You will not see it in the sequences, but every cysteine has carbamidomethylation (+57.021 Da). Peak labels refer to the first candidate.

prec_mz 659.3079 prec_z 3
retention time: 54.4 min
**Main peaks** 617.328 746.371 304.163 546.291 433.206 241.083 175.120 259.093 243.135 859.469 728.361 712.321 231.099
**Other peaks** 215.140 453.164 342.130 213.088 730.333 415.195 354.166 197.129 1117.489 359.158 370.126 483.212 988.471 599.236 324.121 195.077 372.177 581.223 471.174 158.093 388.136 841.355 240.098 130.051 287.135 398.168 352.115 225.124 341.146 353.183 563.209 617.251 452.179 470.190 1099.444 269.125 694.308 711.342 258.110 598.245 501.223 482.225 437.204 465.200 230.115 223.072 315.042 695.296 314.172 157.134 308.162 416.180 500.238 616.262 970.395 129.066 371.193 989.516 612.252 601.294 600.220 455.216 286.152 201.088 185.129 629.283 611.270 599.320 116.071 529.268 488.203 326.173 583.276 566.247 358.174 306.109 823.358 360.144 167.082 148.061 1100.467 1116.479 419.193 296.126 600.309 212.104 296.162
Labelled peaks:
617.328 → y5
746.371 → y6
304.163 → y2
546.291 → y4
433.206 → y3
241.083 → b2-18
175.120 → y1
259.093 → b2
243.135 → int. Q[Deamidated]L
728.361 → y6-18
712.321 → b6-18
231.099 → a2
215.140 → int. Q[Deamidated]L-28
342.130 → b3-18
730.333 → b6
415.195 → y3-18
354.166 → int. Q[Deamidated]LE-18
359.158 → int. ETQ
370.126 → int. EEE-18
599.236 → b5-18
372.177 → int. Q[Deamidated]LE
471.174 → b4-17
158.093 → y1-17
388.136 → int. EEE
841.355 → b7-18
287.135 → y2-17
341.146 → int. ETQ-18
470.190 → b4-18
1099.444 → b9-18
258.110 → int. QQ[Deamidated]
501.223 → int. Q[Deamidated]LEE
230.115 → int. TQ
314.172 → int. LEA
157.134 → int. AL-28
416.180 → y3-17
500.238 → int. QQ[Deamidated]LE
970.395 → b8-18
371.193 → int. QQ[Deamidated]L
600.220 → b5-17
286.152 → y2-18
201.088 → int. EA
185.129 → int. AL
599.320 → y5-18
529.268 → y4-17
488.203 → b4
360.144 → b3
212.104 → int. TQ-18
296.162 → int. LEA-18
Matches:
1. EETQQ[Deamidated]LEEELEALEER	strong, 95%
Modifications: deamidation on Q5; Chemical formula: C81H130N20O37; Precursor error: +5.7 ppm; Matched intensity: 73%; Protein's organism: Homo sapiens

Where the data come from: Material from Homo sapiens was analysed. The digest was prepared with trypsin. The peptide ions were fragmented by HCD.